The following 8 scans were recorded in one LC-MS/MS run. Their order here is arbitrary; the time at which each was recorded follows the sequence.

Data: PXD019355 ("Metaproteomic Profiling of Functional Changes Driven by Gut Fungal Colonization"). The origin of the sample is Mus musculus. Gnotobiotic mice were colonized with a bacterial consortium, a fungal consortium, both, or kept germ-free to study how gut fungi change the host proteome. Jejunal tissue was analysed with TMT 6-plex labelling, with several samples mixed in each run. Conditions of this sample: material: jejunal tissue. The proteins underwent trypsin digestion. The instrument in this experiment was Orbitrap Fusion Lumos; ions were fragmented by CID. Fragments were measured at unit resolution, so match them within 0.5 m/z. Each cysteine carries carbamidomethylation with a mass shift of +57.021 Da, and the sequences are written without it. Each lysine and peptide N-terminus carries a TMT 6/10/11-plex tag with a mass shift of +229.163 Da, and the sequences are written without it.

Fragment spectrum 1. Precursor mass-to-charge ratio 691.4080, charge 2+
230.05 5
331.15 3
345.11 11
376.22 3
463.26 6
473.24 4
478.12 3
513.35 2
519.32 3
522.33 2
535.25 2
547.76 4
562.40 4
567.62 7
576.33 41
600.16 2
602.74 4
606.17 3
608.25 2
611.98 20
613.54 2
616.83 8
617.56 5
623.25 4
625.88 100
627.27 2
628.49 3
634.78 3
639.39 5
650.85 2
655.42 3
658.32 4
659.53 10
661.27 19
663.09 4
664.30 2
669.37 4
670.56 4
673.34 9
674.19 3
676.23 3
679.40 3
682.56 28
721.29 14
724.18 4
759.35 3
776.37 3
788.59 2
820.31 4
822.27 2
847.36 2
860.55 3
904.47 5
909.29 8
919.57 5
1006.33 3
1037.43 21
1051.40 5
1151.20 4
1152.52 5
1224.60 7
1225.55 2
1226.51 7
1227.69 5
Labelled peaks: 376.22 y1 +K, 463.26 y2 +S, 562.40 y3 +V, 661.27 y4 +V, 776.37 y5 +D, 847.36 y6 +A, 904.47 y7 +G, 1051.40 y8 +F, 331.15 b1 +T, 478.12 b2 +F, 535.25 b3 +G, 606.17 b4 +A, 721.29 b5 +D, 820.31 b6 +V, 919.57 b7 +V, 1006.33 b8 +S, 759.35 y5-NH3, 682.56 precursor-H2O++
Matches:
1. TFGADVVSK | 0.99
Eluted at 70.1 min

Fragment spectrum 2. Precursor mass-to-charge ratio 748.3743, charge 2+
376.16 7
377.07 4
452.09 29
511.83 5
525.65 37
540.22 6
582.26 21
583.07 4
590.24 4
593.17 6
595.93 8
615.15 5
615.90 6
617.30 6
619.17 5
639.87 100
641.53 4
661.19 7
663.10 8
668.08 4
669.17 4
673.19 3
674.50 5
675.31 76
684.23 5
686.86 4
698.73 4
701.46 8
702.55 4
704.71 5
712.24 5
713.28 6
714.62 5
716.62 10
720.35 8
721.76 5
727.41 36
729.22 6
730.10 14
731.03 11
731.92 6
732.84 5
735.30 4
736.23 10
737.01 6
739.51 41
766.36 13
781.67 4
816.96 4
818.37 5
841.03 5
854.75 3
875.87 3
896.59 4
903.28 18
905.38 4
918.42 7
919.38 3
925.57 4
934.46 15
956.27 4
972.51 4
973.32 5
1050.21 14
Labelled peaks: 593.17 y5, 730.10 y6 +H, 956.27 y8 +PE, 540.22 b2 +FY, 766.36 b4 +PE, 903.28 b5 +H, 452.09 b5++, 1050.21 b6 +F, 525.65 b6++, 582.26 b7++ +L, 639.87 b8++ +D, 675.31 b9++ +A, 712.24 y6-H2O, 619.17 b3-H2O, 739.51 precursor-H2O++
Matches:
1. FYPEHFLDAQ | 0.99
Eluted at 98.8 min

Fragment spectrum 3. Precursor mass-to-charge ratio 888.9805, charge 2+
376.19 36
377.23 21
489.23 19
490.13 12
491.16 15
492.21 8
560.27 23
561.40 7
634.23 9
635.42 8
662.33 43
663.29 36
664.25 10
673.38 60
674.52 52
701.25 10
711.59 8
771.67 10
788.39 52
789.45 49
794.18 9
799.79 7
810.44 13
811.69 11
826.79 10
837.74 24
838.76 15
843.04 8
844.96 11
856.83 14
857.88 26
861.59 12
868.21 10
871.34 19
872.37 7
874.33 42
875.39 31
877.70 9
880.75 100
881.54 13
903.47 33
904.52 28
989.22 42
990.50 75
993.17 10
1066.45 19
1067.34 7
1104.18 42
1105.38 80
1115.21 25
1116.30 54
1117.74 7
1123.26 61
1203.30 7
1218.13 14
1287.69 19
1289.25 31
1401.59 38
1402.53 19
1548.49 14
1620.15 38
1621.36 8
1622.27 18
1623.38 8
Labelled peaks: 376.19 y1 +K, 489.23 y2 +L, 560.27 y3 +A, 673.38 y4 +L, 788.39 y5 +D, 903.47 y6 +D, 701.25 y11++, 491.16 b2 +FN, 662.33 b4 +GN, 874.33 b6 +PD, 989.22 b7 +D, 1401.59 b11, 634.23 a4, 561.40 y3 isotope, 1402.53 b11 isotope
Matches:
1. FNGNPDDDLALK | 0.99
Eluted at 85.7 min

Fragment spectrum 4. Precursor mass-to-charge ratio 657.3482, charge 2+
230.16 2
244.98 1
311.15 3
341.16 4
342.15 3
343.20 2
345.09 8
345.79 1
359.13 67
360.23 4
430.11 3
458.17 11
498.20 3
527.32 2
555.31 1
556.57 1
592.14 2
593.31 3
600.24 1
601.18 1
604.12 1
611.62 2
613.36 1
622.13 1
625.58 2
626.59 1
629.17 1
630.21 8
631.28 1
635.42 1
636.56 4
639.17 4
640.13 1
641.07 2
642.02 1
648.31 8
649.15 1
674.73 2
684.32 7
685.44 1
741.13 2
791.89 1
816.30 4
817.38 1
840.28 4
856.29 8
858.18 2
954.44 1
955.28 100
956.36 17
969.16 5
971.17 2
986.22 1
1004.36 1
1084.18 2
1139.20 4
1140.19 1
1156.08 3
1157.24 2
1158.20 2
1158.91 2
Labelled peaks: 359.13 y3 +PSR, 630.21 y6 +GVD, 856.29 y8 +PE, 345.09 b1 +D, 458.17 b2 +L, 684.32 b4 +PE, 840.28 b6 +GV, 955.28 b7 +D, 341.16 y3-H2O, 430.11 a2, 648.31 precursor-H2O++, 360.23 y3 isotope, 631.28 y6 isotope, 685.44 b4 isotope, 956.36 b7 isotope
Matches:
1. DLPEGVDPSR | 0.99
Eluted at 54.8 min

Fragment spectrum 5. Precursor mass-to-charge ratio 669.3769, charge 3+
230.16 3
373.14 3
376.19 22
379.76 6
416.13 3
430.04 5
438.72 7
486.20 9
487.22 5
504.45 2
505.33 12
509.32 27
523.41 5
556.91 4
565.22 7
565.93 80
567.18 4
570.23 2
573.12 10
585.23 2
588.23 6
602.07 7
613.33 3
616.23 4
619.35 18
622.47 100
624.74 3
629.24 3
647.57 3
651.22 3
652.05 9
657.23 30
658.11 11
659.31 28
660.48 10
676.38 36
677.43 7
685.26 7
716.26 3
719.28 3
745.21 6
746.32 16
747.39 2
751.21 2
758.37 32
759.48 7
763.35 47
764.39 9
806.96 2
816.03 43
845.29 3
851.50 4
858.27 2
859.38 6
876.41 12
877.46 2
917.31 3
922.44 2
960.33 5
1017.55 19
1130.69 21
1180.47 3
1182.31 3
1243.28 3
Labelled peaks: 376.19 y1 +K, 505.33 y2 +E, 619.35 y3 +N, 676.38 y4 +G, 763.35 y5 +S, 876.41 y6 +L, 438.72 y6++, 624.74 y10++, 588.23 b4, 659.31 b5 +A, 758.37 b6 +V, 1017.55 b9 +SDG, 509.32 b9++, 1130.69 b10 +L, 565.93 b10++, 622.47 b11++ +L, 816.03 b15++, 746.32 y5-NH3, 570.23 b4-H2O, 613.33 b11-H2O++, 806.96 b15-H2O++, 660.48 b5 isotope, 677.43 y4 isotope, 747.39 y5-NH3 isotope, 759.48 b6 isotope, 764.39 y5 isotope, 877.46 y6 isotope
Matches:
1. SGTLAVSDGLLSGNEK | 0.99
Eluted at 86.7 min

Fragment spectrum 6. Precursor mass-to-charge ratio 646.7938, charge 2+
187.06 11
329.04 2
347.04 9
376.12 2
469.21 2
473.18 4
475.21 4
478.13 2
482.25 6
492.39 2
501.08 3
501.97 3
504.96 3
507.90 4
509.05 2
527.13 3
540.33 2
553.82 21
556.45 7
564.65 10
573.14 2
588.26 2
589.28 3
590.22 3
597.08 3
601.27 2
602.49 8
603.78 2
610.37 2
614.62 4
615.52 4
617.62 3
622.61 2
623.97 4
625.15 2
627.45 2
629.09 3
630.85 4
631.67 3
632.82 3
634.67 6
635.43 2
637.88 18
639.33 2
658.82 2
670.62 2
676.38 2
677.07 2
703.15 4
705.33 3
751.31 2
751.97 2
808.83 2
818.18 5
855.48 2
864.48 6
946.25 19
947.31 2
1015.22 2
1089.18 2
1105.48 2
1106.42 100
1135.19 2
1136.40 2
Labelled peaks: 187.06 y2 +PA, 347.04 y3 +C, 475.21 y4 +Q, 703.15 b3 +YFY, 818.18 b4 +D, 946.25 b5 +Q, 1106.42 b6 +C, 329.04 y3-H2O, 573.14 y5-NH3, 637.88 precursor-H2O++, 947.31 b5 isotope
Matches:
1. YFYDQCPA | 0.99
Eluted at 81.7 min

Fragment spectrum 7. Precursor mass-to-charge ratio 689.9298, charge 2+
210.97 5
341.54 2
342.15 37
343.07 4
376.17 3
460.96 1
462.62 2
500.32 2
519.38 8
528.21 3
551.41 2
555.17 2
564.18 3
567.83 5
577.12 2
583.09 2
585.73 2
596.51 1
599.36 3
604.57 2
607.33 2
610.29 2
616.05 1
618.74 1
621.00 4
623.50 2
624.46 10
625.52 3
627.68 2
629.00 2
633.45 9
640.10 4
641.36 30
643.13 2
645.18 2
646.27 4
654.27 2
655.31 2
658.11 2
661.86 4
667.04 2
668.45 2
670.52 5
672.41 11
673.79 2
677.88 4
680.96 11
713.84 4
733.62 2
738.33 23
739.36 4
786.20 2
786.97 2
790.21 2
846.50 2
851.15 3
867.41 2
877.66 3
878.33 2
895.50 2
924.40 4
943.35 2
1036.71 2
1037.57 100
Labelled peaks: 342.15 y3 +PLL, 528.21 b3 +NAL, 867.41 b6 +LPE, 924.40 b7 +G, 1037.57 b8 +I, 500.32 a3, 624.46 b4-NH3 or b10++, 641.36 b4 or y6, 738.33 y7 or b5, 680.96 precursor-H2O++
Matches:
1. NALLPEGIPLL | 0.95
Eluted at 131.1 min

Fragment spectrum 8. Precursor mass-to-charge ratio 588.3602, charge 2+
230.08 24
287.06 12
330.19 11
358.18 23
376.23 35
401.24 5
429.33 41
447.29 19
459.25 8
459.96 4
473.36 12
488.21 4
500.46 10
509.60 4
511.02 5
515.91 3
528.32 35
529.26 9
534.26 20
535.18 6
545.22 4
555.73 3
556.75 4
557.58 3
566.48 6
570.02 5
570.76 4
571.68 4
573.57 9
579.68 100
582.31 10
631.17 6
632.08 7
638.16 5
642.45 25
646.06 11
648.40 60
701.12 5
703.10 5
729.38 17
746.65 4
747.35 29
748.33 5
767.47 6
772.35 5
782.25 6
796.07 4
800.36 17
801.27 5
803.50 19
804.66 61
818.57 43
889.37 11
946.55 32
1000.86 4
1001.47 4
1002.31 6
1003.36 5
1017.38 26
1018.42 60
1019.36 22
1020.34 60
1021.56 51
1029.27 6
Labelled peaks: 376.23 y1 +K, 447.29 y2 +A, 534.26 y3 +S, 648.40 y4 +N, 747.35 y5 +V, 818.57 y6 +A, 889.37 y7 +A, 287.06 b1 +G, 358.18 b2 +A, 528.32 b4 +AV, 642.45 b5 +N, 729.38 b6 +S, 800.36 b7 +A, 782.25 b7-H2O, 330.19 a2, 401.24 a3, 429.33 b3 or y2-H2O, 579.68 precursor-H2O++, 529.26 b4 isotope, 535.18 y3 isotope, 748.33 y5 isotope, 801.27 b7 isotope
Matches:
1. GAAVNSAK | 0.99
Eluted at 24.8 min